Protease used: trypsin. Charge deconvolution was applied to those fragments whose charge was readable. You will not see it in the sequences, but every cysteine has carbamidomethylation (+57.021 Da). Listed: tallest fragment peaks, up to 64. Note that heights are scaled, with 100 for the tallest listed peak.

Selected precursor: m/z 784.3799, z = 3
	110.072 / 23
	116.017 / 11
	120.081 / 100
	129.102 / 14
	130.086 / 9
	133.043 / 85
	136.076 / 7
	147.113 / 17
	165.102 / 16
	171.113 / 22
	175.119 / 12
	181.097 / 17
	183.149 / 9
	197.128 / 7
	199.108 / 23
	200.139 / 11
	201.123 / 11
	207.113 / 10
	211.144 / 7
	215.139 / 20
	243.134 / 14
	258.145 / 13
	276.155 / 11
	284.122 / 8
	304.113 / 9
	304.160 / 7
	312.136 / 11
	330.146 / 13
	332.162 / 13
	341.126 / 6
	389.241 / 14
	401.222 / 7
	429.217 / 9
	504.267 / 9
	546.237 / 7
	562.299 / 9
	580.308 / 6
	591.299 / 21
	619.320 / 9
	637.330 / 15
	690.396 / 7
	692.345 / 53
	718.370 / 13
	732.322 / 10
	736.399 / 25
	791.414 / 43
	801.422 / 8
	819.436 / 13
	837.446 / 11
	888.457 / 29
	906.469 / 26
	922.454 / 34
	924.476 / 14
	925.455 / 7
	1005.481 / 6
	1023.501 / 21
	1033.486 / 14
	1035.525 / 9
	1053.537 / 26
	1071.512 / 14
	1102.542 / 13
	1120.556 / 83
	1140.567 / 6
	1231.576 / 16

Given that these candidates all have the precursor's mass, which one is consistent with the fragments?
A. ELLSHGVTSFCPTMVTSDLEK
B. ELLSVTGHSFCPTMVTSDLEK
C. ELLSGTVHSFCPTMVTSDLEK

A
Count of matched b and y ions: 17 for A, 14 for B and 14 for C.

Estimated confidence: confident, 99%
Fragment matches:
147.113	y(1)
276.155	y(2)
389.241	y(3)
504.267	y(4)
591.299	y(5)
692.345	y(6)
791.414	y(7)
922.454	y(8)
1023.501	y(9)
1120.556	y(10)
243.134	b(2)
580.308	b(5)
637.330	b(6)
736.399	b(7)
837.446	b(8)
924.476	b(9)
1231.576	b(11)
129.102	y(1)-H2O
130.086	y(1)-NH3
258.145	y(2)-H2O
1102.542	y(10)-H2O
562.299	b(5)-H2O
619.320	b(6)-H2O
819.436	b(8)-H2O
906.469	b(9)-H2O
1053.537	b(10)-H2O
215.139	a(2)
171.113	internal-PT-CO
181.097	internal-PT-H2O
199.108	internal-PT
201.123	internal-LS
304.113	internal-TSD
312.136	internal-PTM-H2O
330.146	internal-PTM
332.162	internal-TMV
429.217	internal-PTMV
110.072	imm H
120.081	imm F
133.043	imm C(cam)